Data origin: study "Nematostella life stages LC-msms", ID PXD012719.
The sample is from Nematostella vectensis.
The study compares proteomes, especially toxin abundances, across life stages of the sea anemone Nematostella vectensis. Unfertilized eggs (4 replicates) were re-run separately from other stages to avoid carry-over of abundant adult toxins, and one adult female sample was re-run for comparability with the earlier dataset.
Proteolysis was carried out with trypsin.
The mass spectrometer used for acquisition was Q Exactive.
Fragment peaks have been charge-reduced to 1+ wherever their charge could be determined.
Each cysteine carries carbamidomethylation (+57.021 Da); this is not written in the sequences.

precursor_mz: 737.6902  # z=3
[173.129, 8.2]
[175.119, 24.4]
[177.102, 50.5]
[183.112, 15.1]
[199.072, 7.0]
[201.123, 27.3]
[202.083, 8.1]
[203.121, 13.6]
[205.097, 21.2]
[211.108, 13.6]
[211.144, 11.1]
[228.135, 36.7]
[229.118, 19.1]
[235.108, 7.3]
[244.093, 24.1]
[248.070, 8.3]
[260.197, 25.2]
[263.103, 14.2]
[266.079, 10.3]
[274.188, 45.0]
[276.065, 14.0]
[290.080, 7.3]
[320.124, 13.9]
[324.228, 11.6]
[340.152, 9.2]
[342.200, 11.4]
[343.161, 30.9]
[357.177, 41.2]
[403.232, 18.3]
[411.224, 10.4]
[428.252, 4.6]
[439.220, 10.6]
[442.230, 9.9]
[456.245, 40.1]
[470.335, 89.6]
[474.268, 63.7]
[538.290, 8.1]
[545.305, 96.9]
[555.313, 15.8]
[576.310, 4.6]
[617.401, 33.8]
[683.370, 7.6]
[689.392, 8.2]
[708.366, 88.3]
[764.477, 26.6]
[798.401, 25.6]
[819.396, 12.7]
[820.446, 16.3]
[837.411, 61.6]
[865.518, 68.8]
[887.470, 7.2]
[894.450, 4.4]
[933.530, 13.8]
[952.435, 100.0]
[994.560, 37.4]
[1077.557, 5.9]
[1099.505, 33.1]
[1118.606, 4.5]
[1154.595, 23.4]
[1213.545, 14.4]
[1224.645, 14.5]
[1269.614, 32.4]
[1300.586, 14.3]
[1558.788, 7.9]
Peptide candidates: {"LNEVVQDLSNFDEYAAEVR": "99%"}
Elemental formula: C96H147N25O35; Precursor mass error: -0.2 ppm; Explained intensity: 61%; Measured neutral mass: 2210.049 Da; Stretches of unproven order: L1-N2
Ions assigned: 175.119: y1, 274.188: y2, 403.232: y3, 474.268: y4, 545.305: y5, 708.366: y6, 837.411: y7, 952.435: y8, 1099.505: y9, 1213.545: y10, 1300.586: y11, 228.135: b2, 357.177: b3, 456.245: b4, 555.313: b5, 683.370: b6, 798.401: b7, 819.396: y7-H2O, 211.108: b2-NH3, 340.152: b3-NH3, 439.220: b4-NH3, 538.290: b5-NH3, 894.450: b8-NH3, 428.252: a4, 173.129: LS-CO internal, 183.112: LS-H2O internal, 201.123: LS internal, 202.083: SN internal, 229.118: EV internal, 235.108: YA internal, 244.093: NE internal, 263.103: FD internal, 343.161: NEV internal, 442.230: NEVV internal